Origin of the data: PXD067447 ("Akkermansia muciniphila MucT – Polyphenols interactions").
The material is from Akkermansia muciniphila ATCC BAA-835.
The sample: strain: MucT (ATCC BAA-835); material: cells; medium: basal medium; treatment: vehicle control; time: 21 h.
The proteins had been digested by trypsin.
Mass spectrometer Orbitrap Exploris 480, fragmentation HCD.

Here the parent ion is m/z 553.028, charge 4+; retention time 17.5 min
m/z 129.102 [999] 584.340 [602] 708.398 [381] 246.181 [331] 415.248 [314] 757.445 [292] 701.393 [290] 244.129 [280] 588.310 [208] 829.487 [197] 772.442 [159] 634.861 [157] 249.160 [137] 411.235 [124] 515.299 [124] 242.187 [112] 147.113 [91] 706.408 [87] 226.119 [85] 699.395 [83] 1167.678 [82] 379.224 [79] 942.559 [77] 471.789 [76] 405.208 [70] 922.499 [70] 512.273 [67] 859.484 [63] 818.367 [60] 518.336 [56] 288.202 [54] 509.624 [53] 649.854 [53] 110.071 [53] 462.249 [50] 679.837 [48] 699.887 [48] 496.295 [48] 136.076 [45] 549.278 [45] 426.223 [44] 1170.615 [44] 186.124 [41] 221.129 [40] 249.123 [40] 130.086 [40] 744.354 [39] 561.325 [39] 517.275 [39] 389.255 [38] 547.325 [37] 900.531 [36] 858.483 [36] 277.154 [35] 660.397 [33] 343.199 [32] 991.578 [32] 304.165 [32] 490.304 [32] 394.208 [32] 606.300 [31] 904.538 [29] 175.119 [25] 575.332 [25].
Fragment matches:
y1+	175.119
y9++	549.278
y10++	606.300
y11++	679.837
y12++	744.354
b7++	426.223
imm. H	110.071
Proposed sequence: RVSELHEFNPMLGHRGC[Propionamide]R
Probability correct: 0.35
Observed mass: 2208.083 Da